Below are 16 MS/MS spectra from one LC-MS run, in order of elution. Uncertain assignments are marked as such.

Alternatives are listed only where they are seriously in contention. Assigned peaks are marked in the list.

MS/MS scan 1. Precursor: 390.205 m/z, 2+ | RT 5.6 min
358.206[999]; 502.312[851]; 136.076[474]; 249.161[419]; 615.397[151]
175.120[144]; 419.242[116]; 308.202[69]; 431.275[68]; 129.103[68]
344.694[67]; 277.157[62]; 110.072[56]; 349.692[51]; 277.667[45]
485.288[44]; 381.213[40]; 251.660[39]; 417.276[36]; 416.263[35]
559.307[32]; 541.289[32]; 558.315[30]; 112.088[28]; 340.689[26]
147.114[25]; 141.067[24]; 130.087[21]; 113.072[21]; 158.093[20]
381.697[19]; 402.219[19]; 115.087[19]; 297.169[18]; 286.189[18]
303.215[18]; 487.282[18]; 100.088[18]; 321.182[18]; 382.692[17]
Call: no peptide assigned

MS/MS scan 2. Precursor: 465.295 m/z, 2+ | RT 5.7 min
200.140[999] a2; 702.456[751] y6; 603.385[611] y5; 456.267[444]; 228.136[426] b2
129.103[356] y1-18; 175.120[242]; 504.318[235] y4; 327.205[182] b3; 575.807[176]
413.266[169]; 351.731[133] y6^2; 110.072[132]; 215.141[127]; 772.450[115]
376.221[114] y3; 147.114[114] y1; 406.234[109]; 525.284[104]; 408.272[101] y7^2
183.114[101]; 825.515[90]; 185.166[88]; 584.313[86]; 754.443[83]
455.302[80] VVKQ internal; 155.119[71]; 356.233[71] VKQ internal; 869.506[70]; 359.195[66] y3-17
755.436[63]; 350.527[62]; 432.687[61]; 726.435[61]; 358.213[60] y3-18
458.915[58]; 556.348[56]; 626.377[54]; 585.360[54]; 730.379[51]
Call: NLVVKQTK (probable, 95%)

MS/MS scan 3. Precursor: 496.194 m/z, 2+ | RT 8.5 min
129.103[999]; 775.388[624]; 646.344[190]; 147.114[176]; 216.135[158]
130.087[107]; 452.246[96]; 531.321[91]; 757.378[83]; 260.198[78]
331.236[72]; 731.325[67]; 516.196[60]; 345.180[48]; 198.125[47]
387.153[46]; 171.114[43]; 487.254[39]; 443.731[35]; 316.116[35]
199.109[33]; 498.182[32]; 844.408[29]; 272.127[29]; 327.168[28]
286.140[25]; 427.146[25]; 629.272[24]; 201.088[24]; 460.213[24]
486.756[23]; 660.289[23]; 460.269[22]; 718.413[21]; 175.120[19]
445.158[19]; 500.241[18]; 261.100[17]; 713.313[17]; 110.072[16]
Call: no peptide assigned

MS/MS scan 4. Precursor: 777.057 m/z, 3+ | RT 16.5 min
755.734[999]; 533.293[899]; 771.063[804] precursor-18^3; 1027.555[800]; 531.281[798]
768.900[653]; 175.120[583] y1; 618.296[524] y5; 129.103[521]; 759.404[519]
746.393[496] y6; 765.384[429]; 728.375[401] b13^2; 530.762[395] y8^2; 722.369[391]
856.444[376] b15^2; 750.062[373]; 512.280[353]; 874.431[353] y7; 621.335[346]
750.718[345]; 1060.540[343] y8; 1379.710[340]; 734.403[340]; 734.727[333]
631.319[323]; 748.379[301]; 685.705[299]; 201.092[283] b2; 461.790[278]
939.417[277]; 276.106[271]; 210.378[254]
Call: EAELDREKAAGVWQKANEER (probable, 90%)

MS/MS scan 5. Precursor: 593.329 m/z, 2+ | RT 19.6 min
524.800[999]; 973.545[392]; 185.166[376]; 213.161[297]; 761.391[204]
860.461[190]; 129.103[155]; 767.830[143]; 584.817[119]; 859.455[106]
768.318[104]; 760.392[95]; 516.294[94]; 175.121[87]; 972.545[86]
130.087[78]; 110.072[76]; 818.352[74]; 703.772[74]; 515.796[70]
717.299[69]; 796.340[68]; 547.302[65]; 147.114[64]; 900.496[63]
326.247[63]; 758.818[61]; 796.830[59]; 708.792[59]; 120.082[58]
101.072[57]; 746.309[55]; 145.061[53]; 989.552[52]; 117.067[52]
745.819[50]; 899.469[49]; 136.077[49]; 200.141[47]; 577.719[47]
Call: no peptide assigned

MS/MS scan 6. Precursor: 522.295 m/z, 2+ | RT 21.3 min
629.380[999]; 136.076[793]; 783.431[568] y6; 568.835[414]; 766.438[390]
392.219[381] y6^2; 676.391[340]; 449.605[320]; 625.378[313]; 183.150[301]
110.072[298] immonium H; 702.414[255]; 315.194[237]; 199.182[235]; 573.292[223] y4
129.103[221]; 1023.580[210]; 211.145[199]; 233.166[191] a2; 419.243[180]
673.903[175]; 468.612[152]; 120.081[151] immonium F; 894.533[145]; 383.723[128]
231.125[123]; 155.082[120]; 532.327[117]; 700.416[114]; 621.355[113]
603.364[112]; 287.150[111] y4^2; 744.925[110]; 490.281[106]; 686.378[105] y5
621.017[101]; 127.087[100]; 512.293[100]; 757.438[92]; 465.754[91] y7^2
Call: IFPLHNFR (probable, 85%)
Probably mixed in: YGPLIEKHPLFPR [z=3] - y3 419.243, y4 532.327, y5 629.380, y6 766.438, y7 894.533, y8 1023.580

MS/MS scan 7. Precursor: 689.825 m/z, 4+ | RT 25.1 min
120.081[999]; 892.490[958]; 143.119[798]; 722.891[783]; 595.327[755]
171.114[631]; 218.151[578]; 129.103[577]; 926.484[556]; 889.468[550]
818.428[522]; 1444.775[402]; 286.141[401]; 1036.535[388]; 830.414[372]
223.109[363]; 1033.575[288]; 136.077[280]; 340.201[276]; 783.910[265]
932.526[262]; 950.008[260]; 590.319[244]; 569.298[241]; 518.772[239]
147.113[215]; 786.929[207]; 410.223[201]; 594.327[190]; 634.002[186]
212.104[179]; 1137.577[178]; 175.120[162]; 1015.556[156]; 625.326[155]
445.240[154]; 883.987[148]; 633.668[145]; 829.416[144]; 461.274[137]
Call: none found

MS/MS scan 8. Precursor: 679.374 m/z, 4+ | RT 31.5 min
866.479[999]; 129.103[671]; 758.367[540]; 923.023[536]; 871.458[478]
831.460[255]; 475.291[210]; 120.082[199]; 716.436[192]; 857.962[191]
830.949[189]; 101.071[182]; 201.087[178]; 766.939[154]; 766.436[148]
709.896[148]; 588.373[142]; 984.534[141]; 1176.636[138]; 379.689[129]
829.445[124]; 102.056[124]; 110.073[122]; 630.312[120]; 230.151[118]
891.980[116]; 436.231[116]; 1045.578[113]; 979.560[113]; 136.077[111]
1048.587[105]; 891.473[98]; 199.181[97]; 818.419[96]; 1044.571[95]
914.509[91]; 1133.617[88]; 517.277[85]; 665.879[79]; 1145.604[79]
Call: unidentified
A peptide near this m/z would explain some peaks: TKAEAEQIIAELNKGANFAQLAKEK [z=4] - b2 230.151, y4 475.291, y5 588.373, b6 630.312, b7 758.367, b8 871.458, b9 984.534, y11 1176.636

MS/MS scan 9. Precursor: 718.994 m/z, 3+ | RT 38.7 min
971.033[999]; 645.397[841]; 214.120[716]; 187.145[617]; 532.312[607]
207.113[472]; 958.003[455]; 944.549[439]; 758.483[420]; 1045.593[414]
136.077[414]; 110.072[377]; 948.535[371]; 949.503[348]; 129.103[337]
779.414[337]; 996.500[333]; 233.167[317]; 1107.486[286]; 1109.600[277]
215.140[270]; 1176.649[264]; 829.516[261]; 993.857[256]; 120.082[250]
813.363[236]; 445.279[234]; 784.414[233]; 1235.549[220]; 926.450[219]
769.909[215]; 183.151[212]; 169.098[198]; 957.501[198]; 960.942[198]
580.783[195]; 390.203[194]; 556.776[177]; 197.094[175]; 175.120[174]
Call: unidentified
A peptide near this m/z would explain some peaks: VNPDRPMSVLTDAILSGQLK [z=3] - b2 214.120, y4 445.279, y5 532.312, y6 645.397, y7 758.483, y8 829.516, b9 996.500, y10 1045.593

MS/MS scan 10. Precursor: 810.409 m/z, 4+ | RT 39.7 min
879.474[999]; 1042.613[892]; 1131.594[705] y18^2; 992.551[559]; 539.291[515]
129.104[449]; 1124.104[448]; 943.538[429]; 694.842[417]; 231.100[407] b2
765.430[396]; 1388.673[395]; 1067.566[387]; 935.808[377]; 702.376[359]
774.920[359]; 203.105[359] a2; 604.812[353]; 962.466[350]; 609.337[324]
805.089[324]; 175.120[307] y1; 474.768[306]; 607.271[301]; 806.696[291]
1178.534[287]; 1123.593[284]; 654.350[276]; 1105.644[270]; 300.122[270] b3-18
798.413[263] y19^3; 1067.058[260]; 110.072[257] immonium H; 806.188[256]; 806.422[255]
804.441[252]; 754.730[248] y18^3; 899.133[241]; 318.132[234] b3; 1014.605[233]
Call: TESVQTAEMPVAVKEWLHEELAQRWDR (uncertain, 60%)
Probably mixed in: VLVRVDFNVPLSEGGQITDDTR [z=3] - y5 607.271, b8 943.538, b9 1042.613, y11 1178.534, y13 1388.673

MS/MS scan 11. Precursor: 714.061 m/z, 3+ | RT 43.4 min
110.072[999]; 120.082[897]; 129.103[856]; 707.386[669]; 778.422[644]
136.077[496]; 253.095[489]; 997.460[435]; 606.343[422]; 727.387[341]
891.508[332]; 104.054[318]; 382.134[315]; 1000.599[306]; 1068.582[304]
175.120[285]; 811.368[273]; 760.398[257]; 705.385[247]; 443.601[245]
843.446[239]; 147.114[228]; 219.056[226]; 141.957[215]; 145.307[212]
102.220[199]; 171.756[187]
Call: none found

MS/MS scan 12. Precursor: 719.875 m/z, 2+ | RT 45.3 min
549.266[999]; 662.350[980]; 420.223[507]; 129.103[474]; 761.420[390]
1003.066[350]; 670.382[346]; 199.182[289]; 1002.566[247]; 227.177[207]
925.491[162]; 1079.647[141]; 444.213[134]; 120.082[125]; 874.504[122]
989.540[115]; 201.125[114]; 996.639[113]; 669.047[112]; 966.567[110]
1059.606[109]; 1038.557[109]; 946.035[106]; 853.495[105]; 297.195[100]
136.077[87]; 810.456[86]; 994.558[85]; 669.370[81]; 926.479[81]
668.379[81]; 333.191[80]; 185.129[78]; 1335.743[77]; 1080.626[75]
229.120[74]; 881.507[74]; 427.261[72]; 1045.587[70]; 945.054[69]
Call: unassigned
A peptide near this m/z would explain some peaks: ILAEKDPAKLPWKELGVDIVIESTGR [z=4] - b2 227.177, y4 420.223, y5 549.266, y6 662.350, y7 761.420, y8 874.504, b9 966.567, b10 1079.647

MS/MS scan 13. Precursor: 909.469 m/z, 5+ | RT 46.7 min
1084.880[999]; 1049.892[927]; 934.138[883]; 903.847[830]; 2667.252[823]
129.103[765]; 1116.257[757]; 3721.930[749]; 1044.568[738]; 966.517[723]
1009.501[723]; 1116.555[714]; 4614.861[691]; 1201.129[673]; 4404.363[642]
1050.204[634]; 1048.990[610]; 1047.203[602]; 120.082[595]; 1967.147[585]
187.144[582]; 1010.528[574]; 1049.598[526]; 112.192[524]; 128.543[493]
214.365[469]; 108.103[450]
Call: not identified

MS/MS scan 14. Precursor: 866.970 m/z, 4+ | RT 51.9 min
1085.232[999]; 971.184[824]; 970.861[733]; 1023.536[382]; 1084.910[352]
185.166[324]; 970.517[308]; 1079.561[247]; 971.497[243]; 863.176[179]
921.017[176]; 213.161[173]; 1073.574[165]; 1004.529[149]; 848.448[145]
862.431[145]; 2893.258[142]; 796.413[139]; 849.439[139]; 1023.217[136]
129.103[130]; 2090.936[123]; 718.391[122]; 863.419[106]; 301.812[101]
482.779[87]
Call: no reliable match

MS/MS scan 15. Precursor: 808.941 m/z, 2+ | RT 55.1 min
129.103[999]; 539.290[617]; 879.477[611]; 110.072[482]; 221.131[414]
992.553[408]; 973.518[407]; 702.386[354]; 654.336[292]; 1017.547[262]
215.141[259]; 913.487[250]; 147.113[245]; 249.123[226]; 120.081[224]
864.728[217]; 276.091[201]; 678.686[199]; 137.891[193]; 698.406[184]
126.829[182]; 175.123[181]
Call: none found

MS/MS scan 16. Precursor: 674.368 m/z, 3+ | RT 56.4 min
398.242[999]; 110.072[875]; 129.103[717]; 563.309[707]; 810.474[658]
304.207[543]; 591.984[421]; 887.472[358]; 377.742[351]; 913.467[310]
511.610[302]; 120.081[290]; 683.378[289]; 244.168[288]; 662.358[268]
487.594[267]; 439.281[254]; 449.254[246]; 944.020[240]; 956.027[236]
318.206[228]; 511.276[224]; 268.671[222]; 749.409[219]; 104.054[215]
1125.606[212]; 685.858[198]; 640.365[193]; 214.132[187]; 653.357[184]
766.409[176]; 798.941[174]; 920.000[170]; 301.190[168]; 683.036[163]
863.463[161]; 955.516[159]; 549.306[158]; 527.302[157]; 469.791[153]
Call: not identified
A peptide near this m/z would explain some peaks: GRPKPVFDLDPTHALELIADMDKGLEIPGPK [z=5] - b2 214.132, y2 244.168, y3 301.190, y4 398.242, b4 439.281, y6 640.365, y8 810.474, b10 1125.606

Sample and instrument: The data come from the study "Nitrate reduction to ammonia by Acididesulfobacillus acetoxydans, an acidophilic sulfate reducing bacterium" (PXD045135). Source species: Acididesulfobacillus acetoxydans. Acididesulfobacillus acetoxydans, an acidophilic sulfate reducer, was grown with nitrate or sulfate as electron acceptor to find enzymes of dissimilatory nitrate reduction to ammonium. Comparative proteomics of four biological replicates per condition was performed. Conditions of this sample: strain: DSM 29876; material: cells; medium: anoxic basal medium with glycerol and yeast extract; time: mid-exponential phase; treatment: nitrate as electron acceptor (20 mM nitrate). The enzyme used for digestion was trypsin. Acquisition details: instrument Orbitrap Exploris 480, fragmentation HCD.